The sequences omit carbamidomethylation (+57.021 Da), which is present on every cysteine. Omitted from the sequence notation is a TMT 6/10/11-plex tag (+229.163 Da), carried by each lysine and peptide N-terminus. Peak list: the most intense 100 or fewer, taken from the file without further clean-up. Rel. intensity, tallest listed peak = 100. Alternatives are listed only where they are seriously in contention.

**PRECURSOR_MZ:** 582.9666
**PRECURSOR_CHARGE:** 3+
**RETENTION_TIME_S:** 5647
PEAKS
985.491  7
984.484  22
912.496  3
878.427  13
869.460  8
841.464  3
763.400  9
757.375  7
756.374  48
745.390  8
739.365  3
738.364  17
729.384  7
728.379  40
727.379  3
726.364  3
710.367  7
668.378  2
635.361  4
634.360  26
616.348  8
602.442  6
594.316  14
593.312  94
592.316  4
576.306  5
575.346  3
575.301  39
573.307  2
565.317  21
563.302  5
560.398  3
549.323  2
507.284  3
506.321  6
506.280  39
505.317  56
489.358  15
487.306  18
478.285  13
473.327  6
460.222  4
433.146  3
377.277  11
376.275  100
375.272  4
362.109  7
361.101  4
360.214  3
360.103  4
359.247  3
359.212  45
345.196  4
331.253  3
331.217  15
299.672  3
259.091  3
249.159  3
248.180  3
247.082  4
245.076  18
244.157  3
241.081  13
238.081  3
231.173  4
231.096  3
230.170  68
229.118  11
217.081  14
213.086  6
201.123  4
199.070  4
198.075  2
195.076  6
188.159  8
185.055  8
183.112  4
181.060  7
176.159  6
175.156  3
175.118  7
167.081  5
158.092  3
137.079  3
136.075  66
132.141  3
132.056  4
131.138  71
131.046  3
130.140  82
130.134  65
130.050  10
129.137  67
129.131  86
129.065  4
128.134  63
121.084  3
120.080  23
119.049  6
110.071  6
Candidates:
- EFSYLDEEEK - almost certain, 99%
Backbone bonds with an ion: 9 of 9
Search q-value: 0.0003
Order not fixed by the main ion series: none
Labelled peaks:
imm(F) 120.080
imm(F) 13C 121.084
reporter 128.134
reporter 129.131
reporter 129.137
reporter 130.134
reporter 130.140
reporter 131.138
reporter 13C 132.141
imm(Y) 136.075
imm(Y) 13C 137.079
int LD-CO 201.123
int DE-CO 217.081
int LD 229.118
intact tag 230.170
int EE-CO 231.096
intact tag 13C 231.173
int EE-H2O 241.081
y2-H2O^2 244.157
int DE 245.076
int EE 259.091
a1 331.217
b1 359.212
y1-NH3 359.247
b1 13C 360.214
y1 376.275
y1 13C 377.277
a2 478.285
y2-H2O 487.306
y2 505.317
b2 506.280
y2 13C 506.321
b2 13C 507.284
a3 565.317
b3-H2O 575.301
b3-H2O 13C 576.306
b3 593.312
b3 13C 594.316
y3-H2O 616.348
y3 634.360
y3 13C 635.361
a4 728.379
a4 13C 729.384
b4-H2O 738.364
b4-H2O 13C 739.365
y4-H2O 745.390
b4 756.374
b4 13C 757.375
y4 763.400
a5 841.464
b5 869.460
y5 878.427
b6 984.484
b6 13C 985.491

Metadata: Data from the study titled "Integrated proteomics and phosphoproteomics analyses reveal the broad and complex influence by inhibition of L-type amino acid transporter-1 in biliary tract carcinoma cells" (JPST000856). Sample species: Homo sapiens. Digest: trypsin. Spectrometer: Q Exactive.